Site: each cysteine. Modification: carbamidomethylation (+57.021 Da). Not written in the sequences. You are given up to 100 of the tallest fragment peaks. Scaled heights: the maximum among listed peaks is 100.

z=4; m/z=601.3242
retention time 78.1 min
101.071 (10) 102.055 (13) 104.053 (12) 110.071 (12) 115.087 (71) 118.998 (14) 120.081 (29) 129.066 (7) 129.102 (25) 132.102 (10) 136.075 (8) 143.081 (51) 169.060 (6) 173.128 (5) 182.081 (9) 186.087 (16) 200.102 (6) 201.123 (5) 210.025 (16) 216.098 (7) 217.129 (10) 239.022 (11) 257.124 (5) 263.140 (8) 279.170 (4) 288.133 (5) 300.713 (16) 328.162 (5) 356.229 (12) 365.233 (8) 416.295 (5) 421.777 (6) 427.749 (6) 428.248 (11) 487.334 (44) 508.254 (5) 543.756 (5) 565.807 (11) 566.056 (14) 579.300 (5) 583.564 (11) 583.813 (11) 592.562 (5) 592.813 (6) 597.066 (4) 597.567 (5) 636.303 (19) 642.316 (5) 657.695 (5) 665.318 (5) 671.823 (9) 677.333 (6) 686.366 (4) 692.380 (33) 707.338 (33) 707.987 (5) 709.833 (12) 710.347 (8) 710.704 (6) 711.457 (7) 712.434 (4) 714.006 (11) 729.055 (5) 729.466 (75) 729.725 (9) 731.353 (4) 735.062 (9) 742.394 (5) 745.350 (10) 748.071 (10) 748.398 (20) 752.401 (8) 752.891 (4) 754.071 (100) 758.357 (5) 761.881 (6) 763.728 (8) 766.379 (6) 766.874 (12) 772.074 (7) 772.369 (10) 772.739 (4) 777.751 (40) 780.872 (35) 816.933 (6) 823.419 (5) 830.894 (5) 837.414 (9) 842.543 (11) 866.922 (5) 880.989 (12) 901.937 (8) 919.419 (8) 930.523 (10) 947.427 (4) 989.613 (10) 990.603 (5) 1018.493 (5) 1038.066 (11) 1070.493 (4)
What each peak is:
y1+	132.102
y3+	416.295
y4+	487.334
y5++	300.713
y6+	729.466
y6++	365.233
y7+	842.543
y7++	421.777
y8+	989.613
y13++	816.933
y14++	880.989
y15++	930.523
y17++	1038.066
y17+++	692.380
y18+++	735.062
y19+++	754.071
y19++++	565.807
y20+++	777.751
y20++++	583.564
b2+	143.081
b3+	200.102
b4+	328.162
b7+	642.316
b13++	707.338
b14++	780.872
b15++	837.414
b16++	901.937
y6-H2O+	711.457
y6-NH3+	712.434
y6-H2O++	356.229
b8-H2O+	752.401
a2+	115.087
p-NH3++++	597.066
internal-AG	129.066
internal-GQ	186.087
internal-QS	216.098
internal-AGQ	257.124
immonium Q	101.071
immonium E	102.055
immonium F	120.081
y19++++ isotope	566.056
y20++++ isotope	583.813
Proposed peptide: AAGQSQVKERNEDFIEIARKL
Conf.: 0.99
PTMs: none
Chemical formula: C103H172N32O34
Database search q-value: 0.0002
Species: Homo sapiens
Measured neutral mass: 2401.268 Da
Stretches of unproven order: S5-Q6, E9-D13, R19-K20

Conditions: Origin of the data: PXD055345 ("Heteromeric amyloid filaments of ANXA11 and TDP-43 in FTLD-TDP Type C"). The biological material was derived from Homo sapiens. Recorded for this sample: material: prefrontal cortex, sarkosyl-insoluble filament extract; clinical group: FTLD-TDP type C; extract: sarkosyl-insoluble, chymotrypsin digest; fraction: 4. The peptides come from proteins digested with chymotrypsin. MS2 spectra: HCD, acquired on Q Exactive Plus.